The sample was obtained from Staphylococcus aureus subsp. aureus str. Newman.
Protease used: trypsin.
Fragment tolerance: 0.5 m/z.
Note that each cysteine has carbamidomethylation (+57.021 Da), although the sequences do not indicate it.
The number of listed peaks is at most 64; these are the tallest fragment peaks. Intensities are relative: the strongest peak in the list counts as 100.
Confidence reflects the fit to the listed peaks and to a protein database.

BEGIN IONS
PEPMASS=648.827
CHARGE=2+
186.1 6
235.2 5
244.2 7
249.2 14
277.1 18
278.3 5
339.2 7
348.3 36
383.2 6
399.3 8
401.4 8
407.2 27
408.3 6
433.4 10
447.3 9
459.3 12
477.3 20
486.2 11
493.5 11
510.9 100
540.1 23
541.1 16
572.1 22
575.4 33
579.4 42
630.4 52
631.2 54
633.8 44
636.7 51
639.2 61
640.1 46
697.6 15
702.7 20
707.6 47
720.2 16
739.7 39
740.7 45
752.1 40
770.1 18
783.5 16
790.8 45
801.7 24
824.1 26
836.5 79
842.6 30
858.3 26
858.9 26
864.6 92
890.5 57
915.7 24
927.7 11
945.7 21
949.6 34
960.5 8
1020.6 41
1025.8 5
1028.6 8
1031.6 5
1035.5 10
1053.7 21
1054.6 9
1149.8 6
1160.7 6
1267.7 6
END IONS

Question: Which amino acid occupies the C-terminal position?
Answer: Lysine, i.e. K.

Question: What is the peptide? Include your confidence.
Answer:
  FEAIEKGDYPK | 99%

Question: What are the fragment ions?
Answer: y2 244.2, a2 249.2, b2 277.1, b3 348.3, y3 407.2, y3 isotope 408.3, a4 433.4, y9^2 510.9, y10^2 575.4, y5 579.4, y6 707.6, y7 836.5, b8 890.5, y8 949.6, y9 1020.6, b9-H2O 1035.5, b9 1053.7, b9 isotope 1054.6, y10 1149.8

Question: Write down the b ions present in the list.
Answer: b2, b3, b8 and b9.